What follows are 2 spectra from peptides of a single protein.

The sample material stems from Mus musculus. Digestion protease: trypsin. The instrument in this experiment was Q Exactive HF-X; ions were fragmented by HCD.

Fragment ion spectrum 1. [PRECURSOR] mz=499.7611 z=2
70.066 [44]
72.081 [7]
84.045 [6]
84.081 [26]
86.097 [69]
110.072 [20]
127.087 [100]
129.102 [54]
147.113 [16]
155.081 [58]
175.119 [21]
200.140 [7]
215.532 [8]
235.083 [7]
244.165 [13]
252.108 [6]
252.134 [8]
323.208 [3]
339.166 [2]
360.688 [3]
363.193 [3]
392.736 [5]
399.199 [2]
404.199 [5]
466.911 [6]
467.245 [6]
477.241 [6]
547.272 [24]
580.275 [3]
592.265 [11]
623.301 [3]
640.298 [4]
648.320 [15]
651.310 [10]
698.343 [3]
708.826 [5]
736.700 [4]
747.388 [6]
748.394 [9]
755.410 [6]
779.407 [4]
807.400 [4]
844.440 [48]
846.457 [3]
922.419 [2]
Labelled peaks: {"imm P": 70.066, "imm V": 72.081, "imm E-H2O": 84.045, "imm K-NH3": 84.081, "a_2": 127.087, "y_1-H2O": 129.102, "y_1": 147.113, "b_2": 155.081, "b_3": 252.134, "y_5": 547.272, "y_6": 648.320, "y_7": 747.388, "y_8": 844.440}
Putative peptide: GPPVTPSSEK (0.99)

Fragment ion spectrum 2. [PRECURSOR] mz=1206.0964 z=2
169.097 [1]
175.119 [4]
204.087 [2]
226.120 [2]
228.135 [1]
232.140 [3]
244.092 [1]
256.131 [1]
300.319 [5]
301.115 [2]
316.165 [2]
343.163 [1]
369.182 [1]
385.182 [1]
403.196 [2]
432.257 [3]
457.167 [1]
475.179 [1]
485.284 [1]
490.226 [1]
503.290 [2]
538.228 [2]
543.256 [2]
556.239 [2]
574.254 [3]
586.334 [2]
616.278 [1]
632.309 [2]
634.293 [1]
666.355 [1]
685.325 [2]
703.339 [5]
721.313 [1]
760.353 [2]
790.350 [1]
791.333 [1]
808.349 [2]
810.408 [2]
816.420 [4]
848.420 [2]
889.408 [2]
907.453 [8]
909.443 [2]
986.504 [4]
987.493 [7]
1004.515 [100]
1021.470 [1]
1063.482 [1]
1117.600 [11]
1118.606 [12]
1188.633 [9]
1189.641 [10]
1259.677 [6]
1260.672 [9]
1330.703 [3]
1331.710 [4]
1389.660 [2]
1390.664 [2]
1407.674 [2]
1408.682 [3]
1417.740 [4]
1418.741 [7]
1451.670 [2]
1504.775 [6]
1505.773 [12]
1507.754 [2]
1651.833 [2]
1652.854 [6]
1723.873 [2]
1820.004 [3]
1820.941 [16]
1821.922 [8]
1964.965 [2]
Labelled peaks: {"b_2-H2O": 169.097, "y_1": 175.119, "y_2": 232.140, "b_3-H2O": 256.131, "int PAF": 316.165, "b_4-H2O": 343.163, "int SPAF": 403.196, "y_4": 432.257, "y_5-H2O": 485.284, "int PAFSS": 490.226, "y_5": 503.290, "b_7-H2O": 574.254, "y_6": 666.355, "b_9": 760.353, "y_8": 810.408, "b_10-H2O": 889.408, "y_9": 907.453, "y_10-H2O": 986.504, "y_10-NH3": 987.493, "y_10": 1004.515, "b_12-H2O": 1063.482, "y_11": 1117.600, "y_11 M+1": 1118.606, "y_12": 1188.633, "y_12 M+1": 1189.641, "y_13": 1259.677, "y_13 M+1": 1260.672, "y_14": 1330.703, "y_14 M+1": 1331.710, "b_16-H2O": 1389.660, "b_16-H2O M+1": 1390.664, "b_16": 1407.674, "b_16 M+1": 1408.682, "y_15": 1417.740, "y_16": 1504.775, "y_17": 1651.833}
Putative peptide: VSSSSGSPAFSSAAALPPGSYASLGR (0.99)

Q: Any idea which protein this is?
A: CLIP-associating protein 1 (Clasp1, Q80TV8).